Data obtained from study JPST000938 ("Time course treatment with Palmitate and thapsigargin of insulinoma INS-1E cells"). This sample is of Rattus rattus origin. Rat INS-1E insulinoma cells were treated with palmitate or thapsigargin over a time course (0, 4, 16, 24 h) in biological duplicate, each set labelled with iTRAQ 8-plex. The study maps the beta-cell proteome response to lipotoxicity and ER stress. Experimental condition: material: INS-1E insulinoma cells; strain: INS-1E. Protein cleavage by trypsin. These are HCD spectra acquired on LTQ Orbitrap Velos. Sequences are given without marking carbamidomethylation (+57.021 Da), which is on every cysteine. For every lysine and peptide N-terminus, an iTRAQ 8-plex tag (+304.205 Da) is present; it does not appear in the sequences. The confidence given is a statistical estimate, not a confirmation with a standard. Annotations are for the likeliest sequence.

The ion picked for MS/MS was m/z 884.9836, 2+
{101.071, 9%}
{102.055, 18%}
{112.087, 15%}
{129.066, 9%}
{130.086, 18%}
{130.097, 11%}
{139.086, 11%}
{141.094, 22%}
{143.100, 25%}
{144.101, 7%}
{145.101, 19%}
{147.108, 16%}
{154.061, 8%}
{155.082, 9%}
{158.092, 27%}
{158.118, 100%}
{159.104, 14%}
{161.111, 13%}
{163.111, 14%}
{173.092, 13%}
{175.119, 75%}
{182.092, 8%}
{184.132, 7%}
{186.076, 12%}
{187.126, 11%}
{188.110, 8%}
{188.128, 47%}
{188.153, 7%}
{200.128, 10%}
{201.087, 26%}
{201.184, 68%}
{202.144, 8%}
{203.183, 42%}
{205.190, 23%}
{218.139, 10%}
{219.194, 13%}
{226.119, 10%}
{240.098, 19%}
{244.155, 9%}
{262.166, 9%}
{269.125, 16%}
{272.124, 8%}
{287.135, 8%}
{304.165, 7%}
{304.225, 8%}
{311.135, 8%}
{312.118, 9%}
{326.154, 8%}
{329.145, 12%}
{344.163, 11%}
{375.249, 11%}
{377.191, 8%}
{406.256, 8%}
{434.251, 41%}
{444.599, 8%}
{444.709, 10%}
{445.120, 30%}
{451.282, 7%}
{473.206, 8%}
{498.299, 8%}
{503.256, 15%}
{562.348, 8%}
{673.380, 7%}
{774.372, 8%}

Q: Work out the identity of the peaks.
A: 175.119 is y1 +R | 304.165 is y2 +E | 503.256 is y4 +QA | 774.372 is y7 +AAE | 434.251 is b1 +E | 158.092 is y1-NH3 | 287.135 is y2-NH3 | 406.256 is a1 | 101.071 is immonium Q | 102.055 is immonium E | 112.087 is immonium R-NH3

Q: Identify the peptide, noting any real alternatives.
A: EKEAAEQAER
Reliability: 0.99
Competing matches: nothing close